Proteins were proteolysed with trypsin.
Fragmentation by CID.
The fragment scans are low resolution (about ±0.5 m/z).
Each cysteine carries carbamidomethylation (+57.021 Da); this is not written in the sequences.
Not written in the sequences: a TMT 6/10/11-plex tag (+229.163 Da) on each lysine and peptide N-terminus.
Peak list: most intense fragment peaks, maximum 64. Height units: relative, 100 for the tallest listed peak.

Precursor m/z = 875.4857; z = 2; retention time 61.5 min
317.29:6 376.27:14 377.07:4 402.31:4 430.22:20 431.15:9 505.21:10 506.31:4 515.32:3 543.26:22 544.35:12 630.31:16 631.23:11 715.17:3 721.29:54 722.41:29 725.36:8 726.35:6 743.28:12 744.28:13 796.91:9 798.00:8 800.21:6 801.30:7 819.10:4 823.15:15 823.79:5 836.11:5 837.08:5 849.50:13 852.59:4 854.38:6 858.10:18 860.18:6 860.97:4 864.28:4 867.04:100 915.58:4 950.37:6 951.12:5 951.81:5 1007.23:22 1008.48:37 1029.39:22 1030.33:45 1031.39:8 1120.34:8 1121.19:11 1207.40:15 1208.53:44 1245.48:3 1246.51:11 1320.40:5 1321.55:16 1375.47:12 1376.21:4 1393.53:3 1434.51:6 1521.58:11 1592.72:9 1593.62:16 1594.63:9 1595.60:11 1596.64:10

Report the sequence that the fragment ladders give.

For the precursor at m/z 875.4857 in charge state 2+, the neutral mass is 1748.957 Da.

y series | from C-terminus | start H2O + H+ (19.018):
y1 376.27: +357.25 = K(+229.16)
y2 505.21: +128.94 = E
y4 721.29: +216.08 = maybe D + T, or E + S; order not shown
y5 836.11: +114.82 = D
y6 950.37: +114.26 = N
y7 1007.23: +56.86 = G
y8 1120.34: +113.11 = L/I
y9 1207.40: +87.06 = S
y10 1320.40: +113.00 = L/I
From the last y ion up to MH+: 429.56 = maybe A + E, or L/I + S, or T + V, after taking off the terminal +229.16; order not shown

b series, read from the N-terminus, starting from a proton (1.007):
b1 317.29: +316.28 = S with the terminal +229.16
b2 430.22: +112.93 = L/I
b3 543.26: +113.04 = L/I
b4 630.31: +87.05 = S
b5 743.28: +112.97 = L/I
b6 800.21: +56.93 = G
b8 1029.39: +229.18 = maybe D + N, or Q + T; order not shown
b10 1245.48: +216.09 = maybe D + T, or E + S; order not shown
From the last b ion up to MH+ less water: 486.47 = maybe E + K(+229.16); order not shown

Together the steps give SLLSLGND[gap 216.09]EK, with each open stretch written as its mass. L = Leu or Ile.

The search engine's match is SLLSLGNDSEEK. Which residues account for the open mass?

The gap of 216.09 is SE, calculated 216.075.
Peptide mass: 1748.956 Da (calculated).

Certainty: secure
Annotation: b1 317.29, y1 376.27, y1+i 377.07, a2 402.31, b2 430.22, y2 505.21, y2+i 506.31, a3 515.32, b3 543.26, b4 630.31, y4 721.29, y4+i 722.41, b5-H2O 725.36, b5 743.28, b6 800.21, y5 836.11, y6 950.37, y7 1007.23, b8 1029.39, y8 1120.34, y9 1207.40, b10 1245.48, y10 1320.40